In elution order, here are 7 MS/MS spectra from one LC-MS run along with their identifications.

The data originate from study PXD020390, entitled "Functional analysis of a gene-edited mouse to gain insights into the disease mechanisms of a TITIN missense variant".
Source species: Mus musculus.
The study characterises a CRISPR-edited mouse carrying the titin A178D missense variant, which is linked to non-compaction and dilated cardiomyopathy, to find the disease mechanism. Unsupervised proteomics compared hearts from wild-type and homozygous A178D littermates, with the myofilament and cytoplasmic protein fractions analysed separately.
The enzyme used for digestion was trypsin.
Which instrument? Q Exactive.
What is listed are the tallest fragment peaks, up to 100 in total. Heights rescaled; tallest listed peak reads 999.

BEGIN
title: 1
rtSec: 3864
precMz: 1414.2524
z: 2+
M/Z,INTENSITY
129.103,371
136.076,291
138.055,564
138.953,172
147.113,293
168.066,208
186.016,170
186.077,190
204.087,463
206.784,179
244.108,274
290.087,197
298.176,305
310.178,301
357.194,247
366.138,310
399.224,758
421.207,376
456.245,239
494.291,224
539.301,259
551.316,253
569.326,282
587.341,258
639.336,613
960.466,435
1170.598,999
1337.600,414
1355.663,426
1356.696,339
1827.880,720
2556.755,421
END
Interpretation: TTITIGWVKPLFDGGAPITGYTVEYK
Confidence: high, 90%
Runners-up: none
Peak identities:
mz,ion
147.113,y1
310.178,y2
639.336,y5
960.466,y8
1170.598,y10
1355.663,y13
1827.880,y17
587.341,b6
129.103,y1-H2O
421.207,y3-H2O
298.176,b3-H2O
399.224,b4-H2O
569.326,b6-H2O
244.108,internal-GW
357.194,internal-IGW
136.076,imm. Y

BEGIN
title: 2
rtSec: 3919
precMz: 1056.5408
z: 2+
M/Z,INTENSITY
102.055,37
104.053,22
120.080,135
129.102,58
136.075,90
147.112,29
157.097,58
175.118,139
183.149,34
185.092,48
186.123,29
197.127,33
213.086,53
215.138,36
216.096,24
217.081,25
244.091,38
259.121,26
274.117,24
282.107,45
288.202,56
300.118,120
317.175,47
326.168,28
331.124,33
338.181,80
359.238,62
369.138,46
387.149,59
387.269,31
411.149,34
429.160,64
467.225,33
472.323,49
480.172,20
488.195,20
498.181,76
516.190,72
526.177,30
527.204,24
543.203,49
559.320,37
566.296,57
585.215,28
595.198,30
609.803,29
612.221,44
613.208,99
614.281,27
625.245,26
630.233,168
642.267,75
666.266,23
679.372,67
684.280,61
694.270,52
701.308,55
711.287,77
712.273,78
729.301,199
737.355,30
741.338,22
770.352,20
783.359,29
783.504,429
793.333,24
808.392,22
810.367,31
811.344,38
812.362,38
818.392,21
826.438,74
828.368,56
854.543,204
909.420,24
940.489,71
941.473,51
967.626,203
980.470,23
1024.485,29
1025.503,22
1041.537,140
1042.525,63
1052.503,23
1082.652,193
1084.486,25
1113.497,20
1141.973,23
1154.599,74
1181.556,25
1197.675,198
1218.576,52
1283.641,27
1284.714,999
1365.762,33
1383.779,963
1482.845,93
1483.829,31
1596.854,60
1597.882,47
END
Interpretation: SPDSENVVSDDLAPTLLALR
Confidence: very high, 99%
Runners-up: none
Peak identities:
mz,ion
175.118,y1
288.202,y2
359.238,y3
472.323,y4
783.504,y7
854.543,y8
967.626,y9
1082.652,y10
1197.675,y11
1284.714,y12
1383.779,y13
1482.845,y14
185.092,b2
300.118,b3
387.149,b4
516.190,b5
630.233,b6
729.301,b7
828.368,b8
1365.762,y13-H2O
282.107,b3-H2O
369.138,b4-H2O
498.181,b5-H2O
612.221,b6-H2O
613.208,b6-NH3
711.287,b7-H2O
712.273,b7-NH3
811.344,b8-NH3
157.097,a2
488.195,a5
701.308,a7
197.127,internal-TL-H2O
213.086,internal-PD
215.138,internal-TL
216.096,internal-EN-CO
217.081,internal-SE
244.091,internal-EN
331.124,internal-SEN
429.160,internal-PDSE
543.203,internal-PDSEN
642.267,internal-PDSENV
102.055,imm. E

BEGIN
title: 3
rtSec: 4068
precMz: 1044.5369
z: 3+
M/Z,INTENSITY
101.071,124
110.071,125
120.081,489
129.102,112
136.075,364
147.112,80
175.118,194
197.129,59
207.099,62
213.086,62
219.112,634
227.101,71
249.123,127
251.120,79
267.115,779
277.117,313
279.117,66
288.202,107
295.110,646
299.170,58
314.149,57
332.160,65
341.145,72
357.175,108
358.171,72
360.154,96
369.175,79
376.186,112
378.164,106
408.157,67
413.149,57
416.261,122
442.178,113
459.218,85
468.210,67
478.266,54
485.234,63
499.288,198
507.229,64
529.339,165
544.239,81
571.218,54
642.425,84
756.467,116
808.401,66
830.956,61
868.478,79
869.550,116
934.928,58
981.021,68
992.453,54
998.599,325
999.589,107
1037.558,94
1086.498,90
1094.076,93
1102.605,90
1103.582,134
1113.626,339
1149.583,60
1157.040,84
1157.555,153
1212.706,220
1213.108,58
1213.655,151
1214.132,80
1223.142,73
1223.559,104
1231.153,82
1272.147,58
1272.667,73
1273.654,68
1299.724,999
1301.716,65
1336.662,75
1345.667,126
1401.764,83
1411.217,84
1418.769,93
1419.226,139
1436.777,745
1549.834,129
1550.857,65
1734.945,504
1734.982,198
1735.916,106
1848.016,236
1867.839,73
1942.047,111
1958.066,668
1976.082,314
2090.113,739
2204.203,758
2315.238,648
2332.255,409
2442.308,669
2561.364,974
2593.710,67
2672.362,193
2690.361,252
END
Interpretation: YMFETQQLDQLGQLHSVDELNLLQLR
Confidence: very high, 99%
Runners-up: none
Peak identities:
mz,ion
175.118,y1
288.202,y2
416.261,y3
529.339,y4
642.425,y5
756.467,y6
869.550,y7
998.599,y8
1113.626,y9
1212.706,y10
1299.724,y11
1436.777,y12
1734.945,y15
1848.016,y16
1976.082,y17
2204.203,y19
1102.605,y19^2
2332.255,y20
2561.364,y22
2690.361,y23
1419.226,y24^2
295.110,b2
442.178,b3
571.218,b4
1418.769,y12-H2O
830.956,y14-NH3^2
1958.066,y17-H2O
1037.558,y18-NH3^2
1094.076,y19-NH3^2
2315.238,y20-NH3
2442.308,y21-H2O
1272.667,y22-NH3^2
2672.362,y23-H2O
267.115,a2
249.123,internal-FE-CO
251.120,internal-MF-CO
277.117,internal-FE
279.117,internal-MF
299.170,internal-QLG
357.175,internal-QLD
358.171,internal-TQQ
360.154,internal-FET-H2O
378.164,internal-FET
408.157,internal-MFE
485.234,internal-QQLD
101.071,imm. Q
110.071,imm. H
120.081,imm. F
136.075,imm. Y

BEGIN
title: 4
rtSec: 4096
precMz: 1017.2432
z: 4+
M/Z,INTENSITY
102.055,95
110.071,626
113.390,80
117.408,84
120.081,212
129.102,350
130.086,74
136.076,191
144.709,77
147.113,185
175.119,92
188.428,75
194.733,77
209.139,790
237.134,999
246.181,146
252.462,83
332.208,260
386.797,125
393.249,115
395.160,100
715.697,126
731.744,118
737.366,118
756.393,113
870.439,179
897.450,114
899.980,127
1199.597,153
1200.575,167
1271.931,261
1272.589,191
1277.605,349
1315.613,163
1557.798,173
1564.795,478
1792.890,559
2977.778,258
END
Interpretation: HVLATLGERLTEDEVEKLMAGQEDSNGC(+57.02)INYEAFVK
Confidence: high, 90%
Runners-up: none
Peak identities:
mz,ion
147.113,y1
246.181,y2
393.249,y3
756.393,y6
870.439,y7
1200.575,y10
237.134,b2
1564.795,b14
1792.890,b16
129.102,y1-H2O
130.086,y1-NH3
332.208,b3-H2O
209.139,a2
102.055,imm. E
110.071,imm. H
120.081,imm. F
136.076,imm. Y

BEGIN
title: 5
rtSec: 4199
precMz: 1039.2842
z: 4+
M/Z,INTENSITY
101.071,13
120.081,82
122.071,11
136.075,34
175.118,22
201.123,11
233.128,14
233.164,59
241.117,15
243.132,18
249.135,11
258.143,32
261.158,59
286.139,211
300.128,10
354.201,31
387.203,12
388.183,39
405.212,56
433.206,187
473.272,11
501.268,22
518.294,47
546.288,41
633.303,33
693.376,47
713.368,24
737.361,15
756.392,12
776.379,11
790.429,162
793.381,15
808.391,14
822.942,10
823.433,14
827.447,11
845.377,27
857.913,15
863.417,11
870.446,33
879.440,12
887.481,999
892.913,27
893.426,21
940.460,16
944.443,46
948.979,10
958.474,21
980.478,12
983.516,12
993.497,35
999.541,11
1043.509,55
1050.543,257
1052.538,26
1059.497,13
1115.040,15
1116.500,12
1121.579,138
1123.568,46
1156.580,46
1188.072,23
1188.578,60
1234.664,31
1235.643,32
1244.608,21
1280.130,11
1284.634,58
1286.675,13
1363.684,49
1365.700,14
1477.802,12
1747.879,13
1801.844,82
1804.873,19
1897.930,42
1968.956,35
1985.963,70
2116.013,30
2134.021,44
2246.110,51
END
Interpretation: GDIFIPYESRPDVVLQGNQMSIAFLELAYPPPGQVHR
Confidence: high, 90%
Runners-up: none
Peak identities:
mz,ion
175.118,y1
693.376,y6
790.429,y7
887.481,y8
1050.543,y9
1121.579,y10
1234.664,y11
286.139,b3
433.206,b4
546.288,b5
387.203,y7-NH3^2
870.446,y8-NH3
1747.879,y31-NH3^2
258.143,a3
405.212,a4
518.294,a5
201.123,internal-SI
233.164,internal-IF-CO
243.132,internal-LE
261.158,internal-IF
300.128,internal-QGN
101.071,imm. Q
120.081,imm. F
136.075,imm. Y

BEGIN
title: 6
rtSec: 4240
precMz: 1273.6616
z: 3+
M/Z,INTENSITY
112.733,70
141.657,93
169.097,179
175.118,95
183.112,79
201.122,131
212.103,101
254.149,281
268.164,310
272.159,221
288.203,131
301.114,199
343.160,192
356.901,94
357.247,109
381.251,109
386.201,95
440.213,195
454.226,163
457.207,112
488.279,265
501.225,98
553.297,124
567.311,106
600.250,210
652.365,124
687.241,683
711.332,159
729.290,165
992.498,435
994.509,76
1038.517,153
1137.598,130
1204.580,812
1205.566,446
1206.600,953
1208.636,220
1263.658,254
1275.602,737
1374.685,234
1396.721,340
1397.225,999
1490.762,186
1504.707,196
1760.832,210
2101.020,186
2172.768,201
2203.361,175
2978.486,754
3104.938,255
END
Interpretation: ISAINDAGVGEPAVIPNVEIVEKEVAPDFELDAELR
Confidence: high, 90%
Runners-up: none
Peak identities:
mz,ion
175.118,y1
288.203,y2
488.279,y4
992.498,y8
1204.580,y10
1275.602,y11
1374.685,y12
1760.832,y15
1206.600,y21^2
1396.721,y25^2
2978.486,y27
201.122,b2
272.159,b3
183.112,b2-H2O
254.149,b3-H2O
1263.658,b25-H2O^2
169.097,internal-PA
212.103,internal-PN
268.164,internal-PAV
301.114,internal-NDA
343.160,internal-IND
386.201,internal-SAIN
440.213,internal-PNVE
553.297,internal-PNVEI
652.365,internal-PNVEIV
1397.225,y25^2+i

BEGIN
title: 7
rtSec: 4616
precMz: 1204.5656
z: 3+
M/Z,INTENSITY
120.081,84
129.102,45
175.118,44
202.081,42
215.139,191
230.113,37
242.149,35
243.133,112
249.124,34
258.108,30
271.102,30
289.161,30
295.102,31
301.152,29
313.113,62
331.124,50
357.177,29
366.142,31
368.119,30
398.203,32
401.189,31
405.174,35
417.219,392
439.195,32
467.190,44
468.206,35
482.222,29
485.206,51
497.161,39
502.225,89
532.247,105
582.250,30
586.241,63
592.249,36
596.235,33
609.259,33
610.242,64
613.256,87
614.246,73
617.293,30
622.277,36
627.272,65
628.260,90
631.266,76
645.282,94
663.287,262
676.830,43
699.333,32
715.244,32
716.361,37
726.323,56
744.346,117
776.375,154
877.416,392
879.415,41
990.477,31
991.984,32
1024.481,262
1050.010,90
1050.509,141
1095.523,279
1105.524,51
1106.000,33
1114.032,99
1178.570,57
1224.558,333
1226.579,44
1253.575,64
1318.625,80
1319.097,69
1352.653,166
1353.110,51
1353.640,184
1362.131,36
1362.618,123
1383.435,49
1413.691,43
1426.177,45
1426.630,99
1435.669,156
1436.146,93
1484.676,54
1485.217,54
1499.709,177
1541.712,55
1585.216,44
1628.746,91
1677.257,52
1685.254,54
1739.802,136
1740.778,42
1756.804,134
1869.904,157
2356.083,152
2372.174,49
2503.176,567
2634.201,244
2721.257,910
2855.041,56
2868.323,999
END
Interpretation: IEGGSSNVFSMFEQTQIQEFKEAFTIMDQNR
Confidence: very high, 99%
Runners-up: none
Peak identities:
mz,ion
175.118,y1
289.161,y2
417.219,y3
532.247,y4
663.287,y5
776.375,y6
877.416,y7
1024.481,y8
1095.523,y9
1224.558,y10
1352.653,y11
676.830,y11^2
1499.709,y12
1628.746,y13
1756.804,y14
1869.904,y15
1050.010,y17^2
1114.032,y18^2
2356.083,y19
1178.570,y19^2
2503.176,y20
2634.201,y21
2721.257,y22
2868.323,y23
1685.254,y29^2
243.133,b2
357.177,b4
645.282,b7
744.346,b8
258.108,y4-NH3^2
1739.802,y14-NH3
990.477,y16-H2O^2
1105.524,y18-NH3^2
1426.177,y23-NH3^2
1740.778,y30-H2O^2
627.272,b7-H2O
628.260,b7-NH3
215.139,a2
202.081,internal-SN
230.113,internal-QT
242.149,internal-QI
249.124,internal-FT
301.152,internal-SNV
331.124,internal-EGGS
405.174,internal-FEQ
120.081,imm. F
1050.509,y17^2+i